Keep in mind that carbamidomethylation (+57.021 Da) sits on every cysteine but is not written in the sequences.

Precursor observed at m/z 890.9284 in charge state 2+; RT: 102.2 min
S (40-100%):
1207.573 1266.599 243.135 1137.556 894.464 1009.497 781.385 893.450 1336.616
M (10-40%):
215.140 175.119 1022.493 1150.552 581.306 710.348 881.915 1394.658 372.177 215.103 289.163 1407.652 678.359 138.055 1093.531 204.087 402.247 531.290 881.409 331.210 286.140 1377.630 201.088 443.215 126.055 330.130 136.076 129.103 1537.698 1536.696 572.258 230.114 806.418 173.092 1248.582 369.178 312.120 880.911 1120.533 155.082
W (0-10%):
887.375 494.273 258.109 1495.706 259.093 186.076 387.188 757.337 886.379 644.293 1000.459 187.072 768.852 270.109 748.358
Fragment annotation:
imm(Y)	136.076
internal-AT-H2O	155.082
internal-AT	173.092
y1	175.119
internal-DA	187.072
internal-AE	201.088
b2	215.103
internal-TQ	230.114
internal-QE	258.109
b3	286.140
y3	331.210
b4-H2O	369.178
b4	387.188
y4	494.273
y5	581.306
b6	644.293
y6	710.348
y13++	748.358
y7	781.385
precursor-H2O++	881.915
b8	887.375
y8	894.464
b9	1000.459
y9	1009.497
y10-NH3	1120.533
y10	1137.556
y11-H2O	1248.582
y11	1266.599
y12-NH3	1377.630
y12	1394.658
y13	1495.706
Proposed peptide: VDATQEQDLAESYGVR
Estimated confidence: 0.99
Modified residues: none | Precursor error: +8.3 ppm | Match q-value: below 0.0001 | Neutral mass: 1779.842 Da
Looks chimeric with: LEEAEGGAESQFEINR, 2+, precursor 889.92. Ions: b2 243.135, y2 289.163, b3 372.177, y3 402.247, b4 443.215, y4 531.290, b5 572.258, y5 678.359, b8 757.337, y6 806.418, b9 886.379, y7 893.450, y8 1022.493, y9 1093.531, y10 1150.552, y11 1207.573, y12 1336.616, y13 1407.652, y14 1536.696

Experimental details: Sample organism: Bombyx mori. Conditions of this sample: extract: HILIC glycopeptide enrichment, trypsin in-solution digest. Proteins were cut into peptides with trypsin. Spectra from Q Exactive HF, fragmentation method HCD.